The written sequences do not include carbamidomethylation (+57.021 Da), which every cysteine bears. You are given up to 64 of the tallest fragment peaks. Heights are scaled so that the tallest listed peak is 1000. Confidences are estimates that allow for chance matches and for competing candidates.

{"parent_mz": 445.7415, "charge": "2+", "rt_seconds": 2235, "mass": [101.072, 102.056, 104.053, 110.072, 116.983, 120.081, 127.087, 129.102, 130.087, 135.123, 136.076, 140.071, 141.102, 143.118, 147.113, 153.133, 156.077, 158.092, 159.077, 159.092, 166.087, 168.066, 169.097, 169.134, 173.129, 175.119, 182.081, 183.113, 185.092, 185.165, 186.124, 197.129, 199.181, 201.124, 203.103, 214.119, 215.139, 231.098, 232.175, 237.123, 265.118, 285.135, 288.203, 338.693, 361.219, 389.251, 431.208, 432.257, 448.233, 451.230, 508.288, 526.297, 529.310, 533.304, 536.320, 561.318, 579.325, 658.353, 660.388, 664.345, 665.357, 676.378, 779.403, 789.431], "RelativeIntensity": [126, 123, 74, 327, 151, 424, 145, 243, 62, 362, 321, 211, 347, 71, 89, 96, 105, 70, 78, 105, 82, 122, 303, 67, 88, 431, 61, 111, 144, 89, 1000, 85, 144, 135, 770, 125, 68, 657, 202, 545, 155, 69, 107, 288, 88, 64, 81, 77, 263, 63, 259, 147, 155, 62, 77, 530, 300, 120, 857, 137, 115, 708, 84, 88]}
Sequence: TEVLCLR, 0.99
Mods: only the fixed ones | Molecular formula: C37H67N11O12S | Monoisotopic mass: 889.4691 Da | Mass error: -0.8 ppm | Organism: Mus musculus | Precursor neutral mass: 889.468 Da | Residues the ladder does not order: none
Annotation: 175.119 -> y(1), 288.203 -> y(2), 448.233 -> y(3), 561.318 -> y(4), 660.388 -> y(5), 789.431 -> y(6), 231.098 -> b(2), 158.092 -> y(1)-NH3, 431.208 -> y(3)-NH3, 203.103 -> a(2), 102.056 -> imm(E)

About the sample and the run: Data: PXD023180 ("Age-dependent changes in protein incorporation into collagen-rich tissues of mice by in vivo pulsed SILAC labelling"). Sample origin: Mus musculus. Recorded for this sample: treatment: pulsed SILAC heavy lysine diet. The proteins underwent trypsin digestion. Fragmentation mode: HCD.